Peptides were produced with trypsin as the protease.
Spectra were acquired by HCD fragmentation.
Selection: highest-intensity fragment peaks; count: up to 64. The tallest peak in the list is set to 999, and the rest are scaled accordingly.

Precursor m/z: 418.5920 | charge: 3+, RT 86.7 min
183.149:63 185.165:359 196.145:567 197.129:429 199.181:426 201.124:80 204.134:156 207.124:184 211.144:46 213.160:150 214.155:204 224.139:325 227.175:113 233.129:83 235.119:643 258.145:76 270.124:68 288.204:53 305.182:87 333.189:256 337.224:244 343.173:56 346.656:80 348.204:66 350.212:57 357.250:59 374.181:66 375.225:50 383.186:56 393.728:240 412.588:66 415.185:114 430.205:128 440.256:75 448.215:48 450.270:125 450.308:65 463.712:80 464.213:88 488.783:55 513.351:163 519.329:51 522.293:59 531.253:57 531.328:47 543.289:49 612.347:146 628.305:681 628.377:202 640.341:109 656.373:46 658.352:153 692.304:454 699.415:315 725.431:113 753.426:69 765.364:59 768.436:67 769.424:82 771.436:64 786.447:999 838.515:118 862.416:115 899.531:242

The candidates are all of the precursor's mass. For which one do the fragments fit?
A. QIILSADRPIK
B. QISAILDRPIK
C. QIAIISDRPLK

Pick A, QIILSADRPIK. Counting the matched b and y ions gives 9 for A, 3 for B and 3 for C.

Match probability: 0.99
Assignments: {"786.45": "y7+", "224.14": "b2-H2O+", "699.42": "y6+", "337.22": "b3-H2O+", "899.53": "y8+", "393.73": "y7++", "214.16": "a2+", "628.38": "y5+", "513.35": "y4+", "430.21": "int(SADR)", "450.27": "y8++", "769.42": "y7-NH3+", "440.26": "b8-H2O++", "768.44": "y7-H2O+", "412.59": "precursor-H2O+++", "450.31": "b4-H2O+", "357.25": "y3+", "350.21": "y6++", "343.17": "int(ADR)", "488.78": "b9-H2O++"}